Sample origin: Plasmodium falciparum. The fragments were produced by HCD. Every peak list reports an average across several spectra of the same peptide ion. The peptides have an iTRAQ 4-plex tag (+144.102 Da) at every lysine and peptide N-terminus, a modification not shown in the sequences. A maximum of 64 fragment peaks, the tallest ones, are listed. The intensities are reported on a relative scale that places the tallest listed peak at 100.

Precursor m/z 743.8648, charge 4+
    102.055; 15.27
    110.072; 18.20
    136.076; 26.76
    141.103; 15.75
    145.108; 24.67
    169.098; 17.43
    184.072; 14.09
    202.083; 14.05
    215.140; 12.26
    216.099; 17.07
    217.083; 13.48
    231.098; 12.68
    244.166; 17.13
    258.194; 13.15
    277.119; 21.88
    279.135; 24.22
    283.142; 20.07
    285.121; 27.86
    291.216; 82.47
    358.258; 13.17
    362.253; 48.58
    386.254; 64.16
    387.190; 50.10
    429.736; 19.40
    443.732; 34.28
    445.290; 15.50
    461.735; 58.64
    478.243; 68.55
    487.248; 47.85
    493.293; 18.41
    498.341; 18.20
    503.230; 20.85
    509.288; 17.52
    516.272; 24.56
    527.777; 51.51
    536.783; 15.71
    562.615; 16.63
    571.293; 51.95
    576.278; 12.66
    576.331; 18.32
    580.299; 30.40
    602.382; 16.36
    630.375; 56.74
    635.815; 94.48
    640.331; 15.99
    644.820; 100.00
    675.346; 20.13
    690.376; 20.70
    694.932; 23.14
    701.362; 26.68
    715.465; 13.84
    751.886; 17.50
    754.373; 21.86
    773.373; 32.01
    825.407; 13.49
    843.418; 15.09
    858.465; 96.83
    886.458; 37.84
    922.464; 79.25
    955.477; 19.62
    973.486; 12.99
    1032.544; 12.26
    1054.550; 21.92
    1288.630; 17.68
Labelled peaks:
- y1 +K, 291.216
- y2 +A, 362.253
- y3 +M[Oxidation], 509.288
- y4 +M, 640.331
- y5 +N, 754.373
- y6 +A, 825.407
- y7 +P, 922.464
- y7^2+, 461.735
- b3 +AYH, 516.272
- b5 +EQ, 773.373
- b5^2+, 387.190
- b6 +L, 886.458
- b6^2+, 443.732
- b7 +S, 973.486
- b7^2+, 487.248
- b8^2+ +V, 536.783
- b9^2+ +S, 580.299
- b10 +E, 1288.630
- b10^2+, 644.820
- b11^2+ +I, 701.362
- b12^2+ +T, 751.886
- y3-CH4SO, 445.290
- y4-CH4SO, 576.331
- y5-CH4SO, 690.376
- y7-CH4SO^2+, 429.736
- b7-H2O, 955.477
- b7-H2O^2+, 478.243
- b8-H2O, 1054.550
- b8-H2O^2+, 527.777
- b9-H2O^2+, 571.293
- b10-H2O^2+, 635.815
- b14-H2O^2+, 843.418
- a6, 858.465
- internal PA-CO, 141.103
- internal PA, 169.098
- internal NS-H2O, 184.072
- internal NS, 202.083
- internal IT, 215.140
- internal TN, 216.099
- internal SE, 217.083
- internal FE, 277.119
- internal PAN, 283.142
- immonium E, 102.055
- immonium H, 110.072
- immonium Y, 136.076
- intact tag, 145.108
Candidate peptides: {"AYHEQLSVSEITNSAFEPANMM[Oxidation]AK": "uncertain, 50%", "AYHEQLSVSEITNSAFEPANM[Oxidation]MAK": "uncertain, 45%"}
Localization is not certain.